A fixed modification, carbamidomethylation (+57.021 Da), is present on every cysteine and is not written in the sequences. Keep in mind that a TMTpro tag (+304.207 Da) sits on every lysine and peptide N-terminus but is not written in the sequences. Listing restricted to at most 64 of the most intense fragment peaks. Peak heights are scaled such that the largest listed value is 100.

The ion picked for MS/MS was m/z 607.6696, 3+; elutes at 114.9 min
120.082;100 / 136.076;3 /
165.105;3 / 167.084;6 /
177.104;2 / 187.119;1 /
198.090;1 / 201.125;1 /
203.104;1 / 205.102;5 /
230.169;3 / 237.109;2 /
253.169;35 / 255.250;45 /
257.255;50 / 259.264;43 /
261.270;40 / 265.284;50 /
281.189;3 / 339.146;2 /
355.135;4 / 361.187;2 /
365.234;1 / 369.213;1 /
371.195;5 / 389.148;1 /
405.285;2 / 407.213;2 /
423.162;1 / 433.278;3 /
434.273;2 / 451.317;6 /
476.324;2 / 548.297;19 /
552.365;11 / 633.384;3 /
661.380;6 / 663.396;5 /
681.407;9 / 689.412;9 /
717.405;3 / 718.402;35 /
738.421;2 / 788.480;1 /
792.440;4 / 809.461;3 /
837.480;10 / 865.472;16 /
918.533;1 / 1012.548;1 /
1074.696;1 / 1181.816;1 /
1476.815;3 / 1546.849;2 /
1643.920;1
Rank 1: QDLGFFQETK
Match probability: 0.99
Formula: C71[13C]14H131N15[15N]4O24
Theoretical neutral mass: 1819.9965 Da
Precursor mass error: -5.3 ppm
Explained intensity: 39%
Cleavages seen: 8 of 9
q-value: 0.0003
Precursor neutral mass: 1819.987 Da
Order taken from the database: Q1-D2
Annotation:
120.082;100 <immonium F> / 136.076;3 <none> /
165.105;3 <none> / 167.084;6 <none> /
177.104;2 <none> / 187.119;1 <none> /
198.090;1 <none> / 201.125;1 <none> /
203.104;1 <none> / 205.102;5 <none> /
230.169;3 <none> / 237.109;2 <none> /
253.169;35 <none> / 255.250;45 <none> /
257.255;50 <none> / 259.264;43 <none> /
261.270;40 <none> / 265.284;50 <none> /
281.189;3 <none> / 339.146;2 <none> /
355.135;4 <none> / 361.187;2 <none> /
365.234;1 <none> / 369.213;1 <none> /
371.195;5 <none> / 389.148;1 <none> /
405.285;2 <none> / 407.213;2 <none> /
423.162;1 <none> / 433.278;3 <none> /
434.273;2 <none> / 451.317;6 <y1> /
476.324;2 <none> / 548.297;19 <b2> /
552.365;11 <y2> / 633.384;3 <a3> /
661.380;6 <b3> / 663.396;5 <y3-H2O> /
681.407;9 <y3> / 689.412;9 <none> /
717.405;3 <none> / 718.402;35 <b4> /
738.421;2 <none> / 788.480;1 <none> /
792.440;4 <y4-NH3> / 809.461;3 <y4> /
837.480;10 <a5> / 865.472;16 <b5> /
918.533;1 <none> / 1012.548;1 <none> /
1074.696;1 <none> / 1181.816;1 <none> /
1476.815;3 <none> / 1546.849;2 <none> /
1643.920;1 <none>

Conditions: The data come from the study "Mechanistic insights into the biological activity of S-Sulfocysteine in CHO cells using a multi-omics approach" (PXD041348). Species sampled: Cricetulus griseus. The sample: run type: fraction series; strain: CHO-K1 GS; material: cells; extract: tryptic peptides, high pH reversed-phase fraction; fraction: fraction 3. Protease for the digest: trypsin. The mass spectrometer used for acquisition was timsTOF Pro.